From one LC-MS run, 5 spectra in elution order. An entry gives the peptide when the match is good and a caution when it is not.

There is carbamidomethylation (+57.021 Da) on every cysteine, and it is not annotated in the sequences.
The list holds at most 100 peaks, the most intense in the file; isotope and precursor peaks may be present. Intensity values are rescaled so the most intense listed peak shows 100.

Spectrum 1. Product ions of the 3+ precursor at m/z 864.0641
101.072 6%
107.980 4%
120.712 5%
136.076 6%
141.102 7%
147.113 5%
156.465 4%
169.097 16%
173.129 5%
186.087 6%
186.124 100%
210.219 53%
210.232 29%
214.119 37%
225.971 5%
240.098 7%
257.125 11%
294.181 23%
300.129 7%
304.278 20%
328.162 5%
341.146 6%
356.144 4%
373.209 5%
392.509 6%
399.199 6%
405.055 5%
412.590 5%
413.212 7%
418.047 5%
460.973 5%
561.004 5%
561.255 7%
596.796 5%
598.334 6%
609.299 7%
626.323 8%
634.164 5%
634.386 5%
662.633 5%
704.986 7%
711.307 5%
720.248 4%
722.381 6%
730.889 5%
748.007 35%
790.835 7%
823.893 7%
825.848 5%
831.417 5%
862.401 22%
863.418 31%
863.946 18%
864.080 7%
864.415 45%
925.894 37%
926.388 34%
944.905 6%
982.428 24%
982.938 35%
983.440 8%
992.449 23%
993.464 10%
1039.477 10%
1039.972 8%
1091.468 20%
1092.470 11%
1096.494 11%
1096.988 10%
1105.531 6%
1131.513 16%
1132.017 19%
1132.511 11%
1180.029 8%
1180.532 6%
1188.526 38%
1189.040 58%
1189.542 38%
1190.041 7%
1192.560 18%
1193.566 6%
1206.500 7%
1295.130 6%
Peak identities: 147.113 = y1+, 294.181 = y2+, 862.401 = y8+, 1091.468 = y11+, 1206.500 = y12+, 711.307 = y14++, 825.848 = y17++, 925.894 = y19++, 982.428 = y20++, 1131.513 = y23++, 1188.526 = y24++, 214.119 = b2+, 328.162 = b3+, 399.199 = b4+, 626.323 = b6+, 1180.029 = y24-NH3++, 609.299 = b6-NH3+, 722.381 = b7-NH3+, 186.124 = a2+, 598.334 = a6+, 186.087 = internal-NA, 300.129 = internal-NAN, 413.212 = internal-NANL, 101.072 = immonium Q, 926.388 = y19++ isotope, 982.938 = y20++ isotope, 983.440 = y20++ 2nd isotope, 1092.470 = y11+ isotope, 1132.017 = y23++ isotope, 1132.511 = y23++ 2nd isotope, 1180.532 = y24-NH3++ isotope
Proposed peptide: NVNANLLAEAGTSQDGGDAGTSHDFK as its M+1 isotope (90%)

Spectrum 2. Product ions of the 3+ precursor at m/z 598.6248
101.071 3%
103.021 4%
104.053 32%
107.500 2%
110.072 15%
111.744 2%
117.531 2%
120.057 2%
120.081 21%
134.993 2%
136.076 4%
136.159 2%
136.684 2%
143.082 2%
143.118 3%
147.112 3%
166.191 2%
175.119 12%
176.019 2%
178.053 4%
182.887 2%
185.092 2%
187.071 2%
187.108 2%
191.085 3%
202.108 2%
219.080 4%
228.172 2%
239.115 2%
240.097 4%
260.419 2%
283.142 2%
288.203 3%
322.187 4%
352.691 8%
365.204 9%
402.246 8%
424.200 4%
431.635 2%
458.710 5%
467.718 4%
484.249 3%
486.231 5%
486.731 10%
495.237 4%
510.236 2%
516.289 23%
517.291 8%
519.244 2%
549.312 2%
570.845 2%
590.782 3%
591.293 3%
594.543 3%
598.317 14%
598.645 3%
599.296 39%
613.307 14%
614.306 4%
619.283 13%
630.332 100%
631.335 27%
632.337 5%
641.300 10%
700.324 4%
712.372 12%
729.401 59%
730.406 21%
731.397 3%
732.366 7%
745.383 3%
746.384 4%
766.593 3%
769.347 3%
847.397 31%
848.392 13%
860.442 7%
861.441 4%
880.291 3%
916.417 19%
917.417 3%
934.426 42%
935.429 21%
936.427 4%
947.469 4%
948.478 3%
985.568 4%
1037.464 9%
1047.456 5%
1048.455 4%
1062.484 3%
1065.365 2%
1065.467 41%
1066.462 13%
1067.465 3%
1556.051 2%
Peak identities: 175.119 = y1+, 288.203 = y2+, 402.246 = y3+, 516.289 = y4+, 630.332 = y5+, 729.401 = y6+, 365.204 = y6++, 860.442 = y7+, 947.469 = y8+, 619.283 = b5+, 732.366 = b6+, 847.397 = b7+, 424.200 = b7++, 934.426 = b8+, 467.718 = b8++, 1065.467 = b9+, 613.307 = y5-NH3+, 712.372 = y6-NH3+, 916.417 = b8-H2O+, 458.710 = b8-H2O++, 1047.456 = b9-H2O+, 591.293 = a5+, 191.085 = internal-SM-CO, 219.080 = internal-SM, 104.053 = immonium M, 120.081 = immonium F, 517.291 = y4+ isotope, 614.306 = y5-NH3+ isotope, 631.335 = y5+ isotope, 632.337 = y5+ 2nd isotope, 730.406 = y6+ isotope, 861.441 = y7+ isotope, 917.417 = b8-H2O+ isotope, 935.429 = b8+ isotope, 936.427 = b8+ 2nd isotope, 948.478 = y8+ isotope, 1048.455 = b9-H2O+ isotope, 1066.462 = b9+ isotope, 1067.465 = b9+ 2nd isotope
Proposed peptide: FARDELDSMVNNNIR (99%)

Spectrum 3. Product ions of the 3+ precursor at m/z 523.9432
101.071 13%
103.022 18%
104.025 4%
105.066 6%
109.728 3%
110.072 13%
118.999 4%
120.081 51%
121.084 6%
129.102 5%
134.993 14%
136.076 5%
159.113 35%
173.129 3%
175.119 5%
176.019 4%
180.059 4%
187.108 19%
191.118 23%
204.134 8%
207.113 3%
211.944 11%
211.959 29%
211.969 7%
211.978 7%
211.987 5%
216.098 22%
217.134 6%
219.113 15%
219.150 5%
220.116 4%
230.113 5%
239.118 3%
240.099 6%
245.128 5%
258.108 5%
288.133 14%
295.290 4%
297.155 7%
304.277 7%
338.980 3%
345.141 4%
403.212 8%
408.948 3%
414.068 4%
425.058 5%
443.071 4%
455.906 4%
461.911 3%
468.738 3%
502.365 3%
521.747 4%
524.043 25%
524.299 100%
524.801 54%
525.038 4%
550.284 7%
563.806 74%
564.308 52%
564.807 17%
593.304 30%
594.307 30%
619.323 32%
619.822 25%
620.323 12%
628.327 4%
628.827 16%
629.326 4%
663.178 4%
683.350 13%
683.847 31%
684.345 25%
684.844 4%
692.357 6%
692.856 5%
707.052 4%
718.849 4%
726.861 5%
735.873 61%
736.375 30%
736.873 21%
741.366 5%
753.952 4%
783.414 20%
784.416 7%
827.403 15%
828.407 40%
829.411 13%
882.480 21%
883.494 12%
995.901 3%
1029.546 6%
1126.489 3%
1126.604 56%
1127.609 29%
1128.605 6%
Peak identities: 204.134 = y2+, 783.414 = y6+, 882.480 = y7+, 1029.546 = y8+, 1126.604 = y9+, 563.806 = y9++, 628.327 = y10++, 692.357 = y11++, 735.873 = y12++, 187.108 = b2+, 683.847 = b11++, 129.102 = y1-H2O+, 619.323 = y5-NH3+, 683.350 = y11-H2O++, 726.861 = y12-H2O++, 297.155 = b3-H2O+, 159.113 = a2+, 216.098 = internal-SQ, 217.134 = internal-PF-CO, 230.113 = internal-QE-CO, 240.099 = internal-QE-H2O, 245.128 = internal-PF, 258.108 = internal-QE, 345.141 = internal-SQE, 101.071 = immonium Q, 120.081 = immonium F, 121.084 = immonium F isotope, 564.308 = y9++ isotope, 564.807 = y9++ 2nd isotope, 620.323 = y5-NH3+ isotope, 684.345 = b11++ isotope, 684.844 = b11++ 2nd isotope, 692.856 = y11++ isotope, 736.375 = y12++ isotope, 736.873 = y12++ 2nd isotope, 784.416 = y6+ isotope, 1127.609 = y9+ isotope, 1128.605 = y9+ 2nd isotope
Proposed peptide: VSQEPFVFREFGK (99%)

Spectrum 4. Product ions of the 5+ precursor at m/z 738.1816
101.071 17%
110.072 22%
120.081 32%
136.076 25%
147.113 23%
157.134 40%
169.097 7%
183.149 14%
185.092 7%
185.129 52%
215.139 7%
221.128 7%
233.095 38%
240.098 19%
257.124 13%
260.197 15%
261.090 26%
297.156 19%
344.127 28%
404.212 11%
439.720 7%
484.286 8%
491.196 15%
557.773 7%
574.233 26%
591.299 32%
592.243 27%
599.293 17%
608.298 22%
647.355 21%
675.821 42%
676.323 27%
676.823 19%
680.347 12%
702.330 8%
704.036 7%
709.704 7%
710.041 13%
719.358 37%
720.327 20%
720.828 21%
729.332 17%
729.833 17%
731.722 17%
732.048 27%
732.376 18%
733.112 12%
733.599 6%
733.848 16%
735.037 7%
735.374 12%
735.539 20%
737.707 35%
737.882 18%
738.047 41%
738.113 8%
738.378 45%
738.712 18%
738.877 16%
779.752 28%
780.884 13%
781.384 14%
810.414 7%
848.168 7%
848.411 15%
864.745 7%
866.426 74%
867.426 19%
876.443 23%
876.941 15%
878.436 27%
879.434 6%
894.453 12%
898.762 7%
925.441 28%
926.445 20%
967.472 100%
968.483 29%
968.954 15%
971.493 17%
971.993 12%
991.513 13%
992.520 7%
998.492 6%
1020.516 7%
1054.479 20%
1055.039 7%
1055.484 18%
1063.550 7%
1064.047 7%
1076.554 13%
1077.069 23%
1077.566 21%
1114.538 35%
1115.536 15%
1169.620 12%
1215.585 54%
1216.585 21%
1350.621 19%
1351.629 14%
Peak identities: 147.113 = y1+, 260.197 = y2+, 484.286 = y4+, 647.355 = y5+, 810.414 = y6+, 925.441 = y7+, 1054.479 = y8+, 1350.621 = y11+, 675.821 = y11++, 780.884 = y13++, 185.129 = b2+, 1063.550 = b18++, 1055.039 = b18-NH3++, 157.134 = a2+, 297.156 = internal-PAQ, 101.071 = immonium Q, 110.072 = immonium H, 136.076 = immonium Y, 676.323 = y11++ isotope, 676.823 = y11++ 2nd isotope, 781.384 = y13++ isotope, 926.445 = y7+ isotope, 1055.484 = y8+ isotope, 1064.047 = b18++ isotope, 1351.629 = y11+ isotope
Proposed peptide: LALEQQQWLHAHHPLHSVPLPAQEDYYSHLK as its M+1 isotope (80%)

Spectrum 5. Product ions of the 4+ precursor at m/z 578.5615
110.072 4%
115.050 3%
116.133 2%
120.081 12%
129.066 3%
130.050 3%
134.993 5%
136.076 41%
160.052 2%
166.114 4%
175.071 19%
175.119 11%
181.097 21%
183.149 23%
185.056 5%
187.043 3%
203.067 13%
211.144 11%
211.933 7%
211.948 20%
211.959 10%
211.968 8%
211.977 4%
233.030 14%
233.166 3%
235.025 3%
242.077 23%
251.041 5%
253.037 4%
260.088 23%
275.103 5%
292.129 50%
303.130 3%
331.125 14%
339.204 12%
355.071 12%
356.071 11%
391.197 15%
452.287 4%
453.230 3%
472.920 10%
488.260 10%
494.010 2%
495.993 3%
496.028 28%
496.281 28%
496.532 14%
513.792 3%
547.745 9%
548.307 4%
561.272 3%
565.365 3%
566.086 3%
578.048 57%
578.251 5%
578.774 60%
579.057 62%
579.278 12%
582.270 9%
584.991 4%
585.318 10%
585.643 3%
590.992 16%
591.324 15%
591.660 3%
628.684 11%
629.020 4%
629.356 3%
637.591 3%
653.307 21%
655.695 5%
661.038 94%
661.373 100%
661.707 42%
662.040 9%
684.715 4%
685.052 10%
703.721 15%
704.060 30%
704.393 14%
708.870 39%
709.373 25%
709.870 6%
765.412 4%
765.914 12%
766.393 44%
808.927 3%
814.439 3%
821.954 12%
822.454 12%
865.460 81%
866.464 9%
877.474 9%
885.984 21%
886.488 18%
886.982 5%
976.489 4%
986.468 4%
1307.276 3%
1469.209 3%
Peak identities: 175.119 = y1+, 166.114 = y2++, 708.870 = y11++, 472.920 = y11+++, 765.412 = y12++, 821.954 = y13++, 548.307 = y13+++, 885.984 = y14++, 590.992 = y14+++, 628.684 = y15+++, 661.038 = y16+++, 684.715 = y17+++, 513.792 = y17++++, 703.721 = y18+++, 203.067 = b2+, 260.088 = b3+, 331.125 = b4+, 185.056 = b2-H2O+, 242.077 = b3-H2O+, 877.474 = b9-H2O+, 175.071 = a2+, 303.130 = a4+, 339.204 = internal-PIQ, 452.287 = internal-PIQL, 120.081 = immonium F, 591.324 = y14+++ isotope, 591.660 = y14+++ 2nd isotope, 629.020 = y15+++ isotope, 629.356 = y15+++ 2nd isotope, 661.373 = y16+++ isotope, 661.707 = y16+++ 2nd isotope, 662.040 = y16+++ 3rd isotope, 704.060 = y18+++ isotope, 704.393 = y18+++ 2nd isotope, 709.373 = y11++ isotope, 709.870 = y11++ 2nd isotope, 822.454 = y13++ isotope, 886.488 = y14++ isotope, 886.982 = y14++ 2nd isotope
Proposed peptide: DSGAPIQLIPFNREELAERR (99%)

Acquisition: Sample: Homo sapiens. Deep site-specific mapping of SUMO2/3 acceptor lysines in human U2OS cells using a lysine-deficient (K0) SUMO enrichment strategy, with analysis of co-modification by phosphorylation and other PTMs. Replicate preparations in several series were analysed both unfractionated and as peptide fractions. Sample conditions: strain: U2OS; material: cells; method: Q Exactive HF. enzyme=trypsin. The spectra were recorded with HCD fragmentation.